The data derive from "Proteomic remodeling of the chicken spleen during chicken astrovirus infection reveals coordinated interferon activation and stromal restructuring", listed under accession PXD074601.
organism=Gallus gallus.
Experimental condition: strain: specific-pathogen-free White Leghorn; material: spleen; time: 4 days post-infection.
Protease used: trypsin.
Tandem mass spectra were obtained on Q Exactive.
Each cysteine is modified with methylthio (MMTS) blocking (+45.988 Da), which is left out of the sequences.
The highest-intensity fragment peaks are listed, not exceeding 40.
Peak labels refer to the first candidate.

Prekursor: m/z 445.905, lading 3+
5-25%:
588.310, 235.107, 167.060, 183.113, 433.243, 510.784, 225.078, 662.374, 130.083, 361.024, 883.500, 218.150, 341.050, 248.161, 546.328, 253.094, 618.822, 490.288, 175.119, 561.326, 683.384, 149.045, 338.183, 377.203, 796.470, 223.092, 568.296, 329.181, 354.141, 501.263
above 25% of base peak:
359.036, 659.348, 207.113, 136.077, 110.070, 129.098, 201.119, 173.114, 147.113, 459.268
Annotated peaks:
| m/z | ion |
|---|---|
| 110.070 | imm. H |
| 147.113 | y1 |
| 183.113 | b2-H2O |
| 433.243 | y4 |
| 510.784 | y9^2 |
| 883.500 | y8 |
| 218.150 | y2 |
| 546.328 | y5 |
| 618.822 | y11^2 |
| 683.384 | y6 |
| 338.183 | HSL internal |
| 796.470 | y7 |
| 568.296 | y10^2 |
| 329.181 | y3-NH3 |
| 354.141 | TDH internal |
Ranking: {"VTDHSLHLSQAK": 0.99}
PTMs: none | Molecular formula: C57H94N18O19 | Calculated monoisotopic mass: 1334.6943 Da | Explained intensity: 26% | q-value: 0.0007 | Protein match: thioredoxin-dependent peroxiredoxin (PRDX4, A0A1D5PLH7) | Protein positions: 63-74 | Organism: Gallus gallus | Measured neutral mass: 1334.693 Da | Cleavage: one end was not made by the enzyme | Residues whose order the peaks leave open: S9-Q10